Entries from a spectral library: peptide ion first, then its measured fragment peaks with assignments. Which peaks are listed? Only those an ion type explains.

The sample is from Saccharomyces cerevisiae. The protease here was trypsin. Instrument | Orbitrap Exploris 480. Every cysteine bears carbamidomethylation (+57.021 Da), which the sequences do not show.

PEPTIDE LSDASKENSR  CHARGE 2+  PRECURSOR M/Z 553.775
102.055:96 <imm. E>,
158.092:119 <y1-NH3>,
173.128:513 <a2>,
175.118:370 <y1>,
183.113:103 <b2-H2O>,
201.124:343 <b2>,
203.066:246 <SD internal>,
216.134:227 <SK internal>,
244.093:228 <EN internal>,
262.151:116 <y2>,
274.103:281 <SDA internal>,
298.140:230 <b3-H2O>,
316.149:463 <b3>,
317.166:196 <y5^2>,
360.685:293 <y6^2>,
376.195:361 <y3>,
396.206:346 <y7^2>,
453.716:316 <y8^2>,
488.230:109 <y9-H2O^2>,
488.725:371 <y9-NH3^2>,
497.231:599 <y9^2>,
505.237:653 <y4>,
633.331:533 <y5>,
703.340:201 <y6-NH3>,
720.363:999 <y6>,
774.375:102 <y7-NH3>,
791.402:680 <y7>,
889.406:144 <y8-NH3>,
906.430:601 <y8>,
976.437:85 <y9-NH3>,
993.459:355 <y9>
Estimated confidence: 0.99

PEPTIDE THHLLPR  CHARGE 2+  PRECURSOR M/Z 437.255
110.071:324 <imm. H>,
112.087:21 <imm. R-NH3>,
158.092:22 <y1-NH3>,
175.119:135 <y1>,
211.119:76 <a2>,
221.103:38 <b2-H2O>,
223.154:51 <HL-CO internal>,
239.114:460 <b2>,
251.150:97 <HL internal>,
255.145:109 <y2-NH3>,
272.172:116 <y2>,
275.125:33 <HH internal>,
318.203:270 <y5^2>,
358.162:38 <b3-H2O>,
364.234:76 <HLL internal>,
368.228:20 <y3-NH3>,
376.173:86 <b3>,
385.256:127 <y3>,
386.732:129 <y6^2>,
489.257:17 <b4>,
498.340:432 <y4>,
602.341:16 <b5>,
618.372:38 <y5-NH3>,
635.398:999 <y5>
Estimated confidence: 0.99

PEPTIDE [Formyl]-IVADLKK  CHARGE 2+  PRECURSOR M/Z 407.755
114.091:92 <a1>,
129.102:734 <y1-H2O>,
130.086:95 <y1-NH3>,
143.118:103 <VA-CO internal>,
147.113:179 <y1>,
171.114:39 <VA internal>,
187.072:14 <AD internal>,
213.161:48 <a2>,
223.145:19 <b2-H2O>,
241.155:273 <b2>,
242.186:146 <LK internal>,
257.197:25 <y2-H2O>,
258.180:14 <y2-NH3>,
275.208:173 <y2>,
286.141:39 <VAD internal>,
287.682:36 <y5^2>,
300.155:27 <ADL internal>,
312.192:26 <b3>,
337.216:115 <y6^2>,
370.283:16 <y3-H2O>,
388.293:189 <y3>,
398.752:41 <precursor-H2O^2>,
399.222:23 <a4>,
427.218:27 <b4>,
428.252:20 <ADLK internal>,
485.310:18 <y4-H2O>,
486.296:15 <y4-NH3>,
503.319:271 <y4>,
556.346:41 <y5-H2O>,
574.356:999 <y5>,
673.422:86 <y6>
Estimated confidence: 0.85